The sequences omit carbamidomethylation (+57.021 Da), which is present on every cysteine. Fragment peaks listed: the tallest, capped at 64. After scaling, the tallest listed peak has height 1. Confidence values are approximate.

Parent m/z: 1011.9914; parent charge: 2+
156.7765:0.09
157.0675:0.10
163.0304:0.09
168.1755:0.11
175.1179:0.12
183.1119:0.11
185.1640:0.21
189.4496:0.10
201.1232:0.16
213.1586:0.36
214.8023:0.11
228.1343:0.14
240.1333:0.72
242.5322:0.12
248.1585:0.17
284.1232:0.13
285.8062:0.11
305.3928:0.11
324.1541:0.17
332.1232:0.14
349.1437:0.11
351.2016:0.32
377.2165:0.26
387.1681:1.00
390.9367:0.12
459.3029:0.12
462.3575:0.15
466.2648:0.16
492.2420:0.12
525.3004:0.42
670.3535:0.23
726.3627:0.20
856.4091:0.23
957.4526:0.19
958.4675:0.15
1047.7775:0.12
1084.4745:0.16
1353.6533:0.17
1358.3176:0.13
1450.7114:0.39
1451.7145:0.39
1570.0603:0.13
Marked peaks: 387.1681 b3; 240.1333 b2; 1451.7145 y14 13C; 1450.7114 y14; 856.4091 y8; 670.3535 y6; 957.4526 y9; 248.1585 y2; 324.1541 int. PPE; 1353.6533 b13; 466.2648 y4; 284.1232 int. PEG
Peptide candidates:
1) (+26)-VNM(ox)VSPPEGLTGEGFFATK (low)

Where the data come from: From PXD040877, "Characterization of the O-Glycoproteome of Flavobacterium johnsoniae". Biological source: Flavobacterium johnsoniae UW101. Conditions of this sample: strain: UW101; material: soluble fraction; extract: SDS-PAGE gel bands, trypsin digest. Protein cleavage by trypsin. Which instrument? Orbitrap Fusion Lumos.